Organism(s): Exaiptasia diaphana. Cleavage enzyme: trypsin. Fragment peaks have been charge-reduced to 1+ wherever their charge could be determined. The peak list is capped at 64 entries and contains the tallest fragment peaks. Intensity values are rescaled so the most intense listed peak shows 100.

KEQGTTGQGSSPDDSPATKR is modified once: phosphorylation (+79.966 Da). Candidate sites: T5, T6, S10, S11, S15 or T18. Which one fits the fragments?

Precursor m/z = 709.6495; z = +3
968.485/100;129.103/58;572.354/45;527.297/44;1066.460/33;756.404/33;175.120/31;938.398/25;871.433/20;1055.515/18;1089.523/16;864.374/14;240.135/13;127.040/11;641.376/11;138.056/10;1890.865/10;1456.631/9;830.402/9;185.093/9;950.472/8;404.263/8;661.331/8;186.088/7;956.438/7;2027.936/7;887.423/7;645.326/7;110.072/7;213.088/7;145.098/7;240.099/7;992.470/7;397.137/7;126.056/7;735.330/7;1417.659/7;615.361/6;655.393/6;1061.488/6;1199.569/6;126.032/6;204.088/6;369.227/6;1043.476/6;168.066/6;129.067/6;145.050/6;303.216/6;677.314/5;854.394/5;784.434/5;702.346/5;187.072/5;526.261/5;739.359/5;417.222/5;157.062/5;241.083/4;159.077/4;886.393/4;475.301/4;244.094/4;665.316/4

The modification must be on S15, not on T18, to fit y(3) at 404.263, y(4) at 475.301 and y(5) at 572.354. When tested against y(6) at 739.359, b(11) at 1061.488 and y(9) at 1066.460, the placement at S15 holds and the placement at S11 does not. For y(6) at 739.359, b(11) at 1061.488 and y(9) at 1066.460, S15 gives a match and placement on S10 gives none. The modification sits at S15, so the peptide is KEQGTTGQGSSPDDS(+79.97)PATKR.

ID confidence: high
Matched peaks: 968.485 [y(9)-H3PO4] | 572.354 [y(5)] | 1066.460 [y(9)] | 756.404 [y(7)-H3PO4] | 175.120 [y(1)] | 871.433 [y(8)-H3PO4] | 1055.515 [y(10)-H3PO4] | 240.135 [b(2)-H2O] | 641.376 [y(6)-H3PO4] | 830.402 [b(8)] | 185.093 [b(3)-NH3++] | 404.263 [y(3)] | 186.088 [QG internal] | 956.438 [b(10)-H2O] | 887.423 [b(9)] | 645.326 [b(6)] | 213.088 [PD internal] | 1061.488 [b(11)] | 1199.569 [y(12)-H3PO4] | 1043.476 [b(11)-H2O] | 303.216 [y(2)] | 702.346 [b(7)] | 526.261 [b(5)-H2O] | 739.359 [y(6)] | 159.077 [GT internal] | 475.301 [y(4)]